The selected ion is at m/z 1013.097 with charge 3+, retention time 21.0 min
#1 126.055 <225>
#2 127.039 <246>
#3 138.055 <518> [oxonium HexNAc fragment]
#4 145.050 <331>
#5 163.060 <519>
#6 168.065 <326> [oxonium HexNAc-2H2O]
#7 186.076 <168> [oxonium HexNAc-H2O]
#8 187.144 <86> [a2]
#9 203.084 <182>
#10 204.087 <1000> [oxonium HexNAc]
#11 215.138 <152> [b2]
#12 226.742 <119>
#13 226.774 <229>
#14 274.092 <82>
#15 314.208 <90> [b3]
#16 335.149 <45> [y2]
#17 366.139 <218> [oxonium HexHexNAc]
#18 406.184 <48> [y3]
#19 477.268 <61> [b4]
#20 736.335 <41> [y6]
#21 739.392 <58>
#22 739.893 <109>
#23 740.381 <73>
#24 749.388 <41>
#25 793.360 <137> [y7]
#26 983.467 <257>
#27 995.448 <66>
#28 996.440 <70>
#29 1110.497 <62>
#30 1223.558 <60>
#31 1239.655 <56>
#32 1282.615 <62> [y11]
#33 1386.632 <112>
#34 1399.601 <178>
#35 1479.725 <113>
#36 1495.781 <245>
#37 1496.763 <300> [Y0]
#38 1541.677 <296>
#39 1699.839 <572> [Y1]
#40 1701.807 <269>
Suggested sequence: TIVYLN(HexNAc2Hex7)GTTQAC(cam)R
Est. probability: 0.90
Calculated mass: 3036.2738 Da
Source protein: Snake venom 5'-nucleotidase (A0A1L8D667)
Measured neutral mass: 3036.269 Da
Order not shown by the fragments: T1-I2, L5-N6, T8-Q10, C12-R13

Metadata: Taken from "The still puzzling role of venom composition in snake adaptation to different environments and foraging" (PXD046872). Conditions of this sample: material: venom (pooled per species); extract: in-solution tryptic digest (FASP); setting: wild-caught, Amazon rainforest. Proteins were proteolysed with trypsin. Instrument used: Orbitrap Exploris 480.